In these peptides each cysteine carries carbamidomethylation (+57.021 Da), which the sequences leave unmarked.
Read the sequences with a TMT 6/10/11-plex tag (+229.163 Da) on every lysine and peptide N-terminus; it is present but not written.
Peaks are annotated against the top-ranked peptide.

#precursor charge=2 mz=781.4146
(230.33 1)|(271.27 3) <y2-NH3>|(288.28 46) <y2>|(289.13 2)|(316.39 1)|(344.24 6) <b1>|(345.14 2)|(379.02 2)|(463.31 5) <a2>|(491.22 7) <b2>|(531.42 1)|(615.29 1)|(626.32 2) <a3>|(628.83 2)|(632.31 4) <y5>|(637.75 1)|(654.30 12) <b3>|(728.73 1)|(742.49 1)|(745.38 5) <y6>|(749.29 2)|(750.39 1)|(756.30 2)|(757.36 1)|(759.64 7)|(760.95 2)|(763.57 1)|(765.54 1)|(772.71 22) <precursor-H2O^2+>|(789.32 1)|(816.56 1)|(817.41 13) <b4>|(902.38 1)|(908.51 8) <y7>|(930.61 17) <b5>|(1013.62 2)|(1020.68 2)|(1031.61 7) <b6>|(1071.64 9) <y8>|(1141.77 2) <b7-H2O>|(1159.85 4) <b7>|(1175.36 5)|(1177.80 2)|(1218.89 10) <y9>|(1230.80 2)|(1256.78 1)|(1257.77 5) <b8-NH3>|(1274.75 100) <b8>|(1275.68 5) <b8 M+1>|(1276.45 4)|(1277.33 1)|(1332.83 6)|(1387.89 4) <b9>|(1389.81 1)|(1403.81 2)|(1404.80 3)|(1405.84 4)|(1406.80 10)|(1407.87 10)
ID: NFYYLTQDLR, 99%
Formula: C70[13C]4H109N16[15N]O20 | Explained intensity: 77% | Backbone bonds with an ion: 9 of 9 | Protein match: Mago nashi-like protein (PAPYR_3505, A0ABQ8UQ87) | Position in protein: 156-165

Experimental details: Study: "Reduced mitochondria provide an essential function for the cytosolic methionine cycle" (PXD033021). In terms of species, the sample is from Paratrimastix pyriformis. The protein sample was treated with trypsin for digestion. MS/MS on Orbitrap Fusion, fragmentation by CID. Fragment m/z values are accurate only to about 0.5.